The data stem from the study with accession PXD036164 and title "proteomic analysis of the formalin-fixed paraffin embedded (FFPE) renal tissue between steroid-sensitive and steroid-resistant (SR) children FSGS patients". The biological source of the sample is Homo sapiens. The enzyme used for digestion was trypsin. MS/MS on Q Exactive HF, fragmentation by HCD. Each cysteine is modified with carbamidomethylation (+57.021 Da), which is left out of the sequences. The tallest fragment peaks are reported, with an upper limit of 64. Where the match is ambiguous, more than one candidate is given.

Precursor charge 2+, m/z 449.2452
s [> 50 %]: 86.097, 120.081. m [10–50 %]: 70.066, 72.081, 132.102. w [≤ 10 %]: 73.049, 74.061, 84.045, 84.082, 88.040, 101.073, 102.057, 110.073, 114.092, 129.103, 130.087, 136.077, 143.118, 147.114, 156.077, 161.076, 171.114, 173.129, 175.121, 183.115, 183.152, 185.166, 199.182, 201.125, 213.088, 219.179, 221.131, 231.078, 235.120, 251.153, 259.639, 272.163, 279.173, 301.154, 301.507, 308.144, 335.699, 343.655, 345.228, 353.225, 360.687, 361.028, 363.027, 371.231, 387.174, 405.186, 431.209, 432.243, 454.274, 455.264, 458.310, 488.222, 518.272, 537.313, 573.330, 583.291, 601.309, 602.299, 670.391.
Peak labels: 86.10 -> L/I immonium | 120.08 -> F immonium | 132.10 -> y1 | 72.08 -> V immonium | 74.06 -> T immonium | 601.31 -> b6-H2O | 518.27 -> b5 | 201.13 -> int(TV) | 279.17 -> y2 | 171.11 -> b2 | 371.23 -> b4 | 143.12 -> a2 | 272.16 -> b3 | 173.13 -> int(TV-CO) | 114.09 -> y1-H2O | 405.19 -> int(GTVM[+15.9949]) | 183.12 -> int(TV-H2O) | 353.23 -> b4-H2O
Possible sequences:
* IGTVM[+15.9949]TFL [99%]
Modifications: oxidation on M5; Monoisotopic mass: 896.4677 Da; Intensity explained: 57%; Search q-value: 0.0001; Organism: Homo sapiens; Order not shown by the fragments: I1-G2